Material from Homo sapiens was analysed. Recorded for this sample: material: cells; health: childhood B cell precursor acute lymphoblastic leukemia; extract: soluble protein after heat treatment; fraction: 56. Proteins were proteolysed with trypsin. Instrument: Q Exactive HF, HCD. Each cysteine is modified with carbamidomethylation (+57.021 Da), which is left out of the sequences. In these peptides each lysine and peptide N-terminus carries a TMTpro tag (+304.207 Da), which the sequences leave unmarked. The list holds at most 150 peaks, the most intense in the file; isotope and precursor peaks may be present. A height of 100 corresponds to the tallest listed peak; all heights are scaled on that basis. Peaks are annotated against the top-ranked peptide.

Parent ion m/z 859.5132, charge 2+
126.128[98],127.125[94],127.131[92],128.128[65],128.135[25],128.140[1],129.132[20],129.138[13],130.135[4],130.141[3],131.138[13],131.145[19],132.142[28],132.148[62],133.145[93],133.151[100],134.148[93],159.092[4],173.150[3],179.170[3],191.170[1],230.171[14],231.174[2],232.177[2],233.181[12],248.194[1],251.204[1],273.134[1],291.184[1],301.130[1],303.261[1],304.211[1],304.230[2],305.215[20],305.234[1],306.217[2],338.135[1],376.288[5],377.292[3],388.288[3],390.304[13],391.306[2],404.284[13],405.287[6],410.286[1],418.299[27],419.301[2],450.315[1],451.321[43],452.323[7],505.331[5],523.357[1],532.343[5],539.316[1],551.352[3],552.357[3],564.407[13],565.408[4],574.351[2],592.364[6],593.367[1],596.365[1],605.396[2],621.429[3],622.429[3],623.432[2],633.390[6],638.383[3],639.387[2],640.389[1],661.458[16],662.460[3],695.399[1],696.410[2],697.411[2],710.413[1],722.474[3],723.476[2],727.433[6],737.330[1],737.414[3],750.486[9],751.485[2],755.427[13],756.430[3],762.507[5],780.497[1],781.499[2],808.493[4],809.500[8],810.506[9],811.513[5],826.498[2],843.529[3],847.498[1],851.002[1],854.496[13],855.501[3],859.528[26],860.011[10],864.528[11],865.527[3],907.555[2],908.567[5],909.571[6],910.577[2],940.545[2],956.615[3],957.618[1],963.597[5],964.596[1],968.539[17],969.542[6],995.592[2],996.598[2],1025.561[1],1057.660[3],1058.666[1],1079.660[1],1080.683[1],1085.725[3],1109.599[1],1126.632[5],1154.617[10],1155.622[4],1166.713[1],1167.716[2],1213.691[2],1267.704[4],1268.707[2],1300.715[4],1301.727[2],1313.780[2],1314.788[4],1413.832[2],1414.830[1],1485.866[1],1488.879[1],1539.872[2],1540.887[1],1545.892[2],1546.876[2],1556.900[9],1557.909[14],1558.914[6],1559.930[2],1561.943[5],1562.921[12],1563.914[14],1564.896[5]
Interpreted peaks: 126.128 reporter | 127.125 reporter | 127.131 reporter | 128.128 reporter | 128.135 reporter | 128.140 reporter | 129.132 reporter | 129.138 reporter | 130.135 reporter | 130.141 reporter | 131.138 reporter | 131.145 reporter | 132.142 reporter | 132.148 reporter | 133.145 reporter | 133.151 reporter | 134.148 reporter | 159.092 Imm-W | 273.134 internal-NW-CO | 301.130 internal-NW | 305.215 cleaved tag | 306.217 cleaved tag isotope | 338.135 internal-SSY | 390.304 a1 | 391.306 a1 isotope | 418.299 b1 | 419.301 b1 isotope | 451.321 y1 | 452.323 y1 isotope | 505.331 b2 | 564.407 y2 | 565.408 y2 isotope | 574.351 b3-H2O | 592.364 b3 | 593.367 b3 isotope | 727.433 a4 | 737.414 b4-H2O | 750.486 y3 | 751.485 y3 isotope | 755.427 b4 | 756.430 b4 isotope | 826.498 a5 | 847.498 y4-NH3 | 851.002 parent-NH3²⁺ | 854.496 b5 | 855.501 b5 isotope | 864.528 y4 | 865.527 y4 isotope | 940.545 a6 | 963.597 y5 | 964.596 y5 isotope | 968.539 b6 | 969.542 b6 isotope | 1154.617 b7 | 1155.622 b7 isotope | 1213.691 y7 | 1267.704 b8 | 1268.707 b8 isotope | 1300.715 y8 | 1301.727 y8 isotope
Potential peptides:
#1 ISSYVNWIK	firm, 99%
Monoisotopic mass: 1717.0060 Da
Precursor mass error: +3.4 ppm
Intensity explained: 76%
Measured neutral mass: 1717.012 Da
Residues whose order the peaks leave open: none